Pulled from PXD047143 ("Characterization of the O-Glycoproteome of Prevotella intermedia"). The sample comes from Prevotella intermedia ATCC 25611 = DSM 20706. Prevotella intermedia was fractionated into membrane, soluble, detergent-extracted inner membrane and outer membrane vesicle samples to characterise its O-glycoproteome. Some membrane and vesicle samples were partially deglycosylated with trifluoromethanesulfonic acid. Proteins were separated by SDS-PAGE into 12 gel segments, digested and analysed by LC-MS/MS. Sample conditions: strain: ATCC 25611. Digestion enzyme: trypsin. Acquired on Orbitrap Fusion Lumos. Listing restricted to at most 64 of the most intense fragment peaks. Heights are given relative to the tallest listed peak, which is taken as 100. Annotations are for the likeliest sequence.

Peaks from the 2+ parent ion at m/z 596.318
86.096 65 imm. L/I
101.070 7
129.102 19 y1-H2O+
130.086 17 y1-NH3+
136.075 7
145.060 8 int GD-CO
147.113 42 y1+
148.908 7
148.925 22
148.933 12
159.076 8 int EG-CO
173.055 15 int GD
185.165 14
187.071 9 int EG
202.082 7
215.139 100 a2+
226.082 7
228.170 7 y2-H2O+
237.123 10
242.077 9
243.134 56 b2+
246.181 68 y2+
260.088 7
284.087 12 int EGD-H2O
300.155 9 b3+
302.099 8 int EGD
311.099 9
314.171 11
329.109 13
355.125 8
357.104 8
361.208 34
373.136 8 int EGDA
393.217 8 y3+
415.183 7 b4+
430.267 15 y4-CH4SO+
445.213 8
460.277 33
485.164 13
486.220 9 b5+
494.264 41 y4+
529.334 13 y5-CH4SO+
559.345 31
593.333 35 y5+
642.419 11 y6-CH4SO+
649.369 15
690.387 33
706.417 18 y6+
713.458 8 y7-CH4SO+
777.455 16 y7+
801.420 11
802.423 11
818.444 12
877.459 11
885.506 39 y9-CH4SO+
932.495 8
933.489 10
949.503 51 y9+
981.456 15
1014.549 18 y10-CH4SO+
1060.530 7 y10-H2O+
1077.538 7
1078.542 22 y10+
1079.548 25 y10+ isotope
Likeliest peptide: IEGDALVTM(ox)VK
Confidence: 0.99
Molecular formula: C51H90N12O18S | Theoretical neutral mass: 1190.6217 Da | Explained intensity: 66% | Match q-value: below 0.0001 | Stretches of unproven order: none